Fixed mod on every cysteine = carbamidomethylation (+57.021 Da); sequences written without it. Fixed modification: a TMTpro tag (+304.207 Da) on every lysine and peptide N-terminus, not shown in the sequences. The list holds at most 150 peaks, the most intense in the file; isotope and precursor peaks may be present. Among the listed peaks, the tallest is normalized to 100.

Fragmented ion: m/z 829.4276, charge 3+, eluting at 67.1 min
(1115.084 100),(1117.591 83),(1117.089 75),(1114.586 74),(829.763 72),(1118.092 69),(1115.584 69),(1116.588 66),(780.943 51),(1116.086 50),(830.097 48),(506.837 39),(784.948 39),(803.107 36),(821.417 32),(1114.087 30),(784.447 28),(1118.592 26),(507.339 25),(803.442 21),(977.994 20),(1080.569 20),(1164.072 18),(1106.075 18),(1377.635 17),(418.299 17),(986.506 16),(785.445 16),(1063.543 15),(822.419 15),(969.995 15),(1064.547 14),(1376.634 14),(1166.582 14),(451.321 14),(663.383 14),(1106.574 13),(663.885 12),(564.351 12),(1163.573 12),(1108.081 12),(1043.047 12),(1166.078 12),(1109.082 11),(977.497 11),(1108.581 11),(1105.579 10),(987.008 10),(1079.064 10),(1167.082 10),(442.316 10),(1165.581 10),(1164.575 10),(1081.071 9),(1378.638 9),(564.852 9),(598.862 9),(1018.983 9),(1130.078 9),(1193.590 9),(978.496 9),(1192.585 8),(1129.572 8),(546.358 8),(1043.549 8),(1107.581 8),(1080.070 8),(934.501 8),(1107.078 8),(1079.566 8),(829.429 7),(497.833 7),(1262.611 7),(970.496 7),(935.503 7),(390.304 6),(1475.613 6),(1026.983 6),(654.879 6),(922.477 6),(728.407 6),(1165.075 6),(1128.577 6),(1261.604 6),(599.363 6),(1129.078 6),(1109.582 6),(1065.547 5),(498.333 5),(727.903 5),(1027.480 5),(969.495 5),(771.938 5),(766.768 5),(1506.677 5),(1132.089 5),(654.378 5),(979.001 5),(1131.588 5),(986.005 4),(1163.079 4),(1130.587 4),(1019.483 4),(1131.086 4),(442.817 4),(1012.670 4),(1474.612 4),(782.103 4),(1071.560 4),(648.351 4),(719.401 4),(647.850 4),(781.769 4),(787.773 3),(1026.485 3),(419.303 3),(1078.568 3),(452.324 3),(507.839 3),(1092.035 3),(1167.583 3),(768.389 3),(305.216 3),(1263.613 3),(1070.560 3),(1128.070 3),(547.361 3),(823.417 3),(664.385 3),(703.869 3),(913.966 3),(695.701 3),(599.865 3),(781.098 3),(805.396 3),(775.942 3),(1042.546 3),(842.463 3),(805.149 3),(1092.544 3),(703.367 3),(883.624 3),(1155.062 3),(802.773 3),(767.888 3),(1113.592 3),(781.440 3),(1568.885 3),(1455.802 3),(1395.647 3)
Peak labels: y3^2 506.84; y8-H3PO4^2 isotope 784.95; b4 821.42; y8-H3PO4^2 784.45; y3^2 isotope 507.34; b9-H3PO4 isotope 1377.64; b1 418.30; y8-H3PO4^2 2nd isotope 785.45; b6 1063.54; b4 isotope 822.42; b6 isotope 1064.55; b9-H3PO4 1376.63; y1 451.32; y6-H3PO4^2 663.38; y6-H3PO4^2 isotope 663.89; y4^2 564.35; y2^2 442.32; b9-H3PO4 2nd isotope 1378.64; y4^2 isotope 564.85; y5-H3PO4^2 598.86; b7 isotope 1193.59; b7 1192.59; b2 546.36; b5 934.50; precursor^3 829.43; y3-H2O^2 497.83; b8-H3PO4 isotope 1262.61; b5 isotope 935.50; a1 390.30; b9 isotope 1475.61; y11-NH3^2 isotope 1026.98; y7-H3PO4^2 isotope 728.41; b8-H3PO4 1261.60; y5-H3PO4^2 isotope 599.36; b6 2nd isotope 1065.55; y3-H2O^2 isotope 498.33; y7-H3PO4^2 727.90; y11-NH3^2 2nd isotope 1027.48; b11-H3PO4^2 969.50; y11-H3PO4^2 986.01; y2^2 isotope 442.82; y3 1012.67; b9 1474.61; y5^2 isotope 648.35; y5^2 647.85; y11-NH3^2 1026.49; b1 isotope 419.30; y1 isotope 452.32; y3^2 2nd isotope 507.84; y7-H2O^2 isotope 768.39; intact tag 305.22; b8-H3PO4 2nd isotope 1263.61; b2 isotope 547.36; b4 2nd isotope 823.42; y6-H3PO4^2 2nd isotope 664.39; y6-H2O^2 isotope 703.87; y5-H3PO4^2 2nd isotope 599.87; y6-H2O^2 703.37; y2 883.62; y7-H2O^2 767.89
Peptide: IQCDIEES[+79.9663]DEKK (almost certain, 99%)
Monoisotopic mass: 2485.2593 Da; Mass error: +0.7 ppm; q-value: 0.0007; Protein match: Translation initiation factor SUI1, putative (PF3D7_0813600, Q8IAX2); Location: 13-24; Organism: Plasmodium falciparum; Precursor neutral mass: 2485.261 Da; Residues the ladder does not order: C3-D4

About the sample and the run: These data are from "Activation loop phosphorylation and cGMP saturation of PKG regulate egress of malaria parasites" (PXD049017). Organism of origin: Plasmodium falciparum 3D7. The protein sample was treated with trypsin for digestion. MS2 spectra: CID, acquired on Orbitrap Eclipse.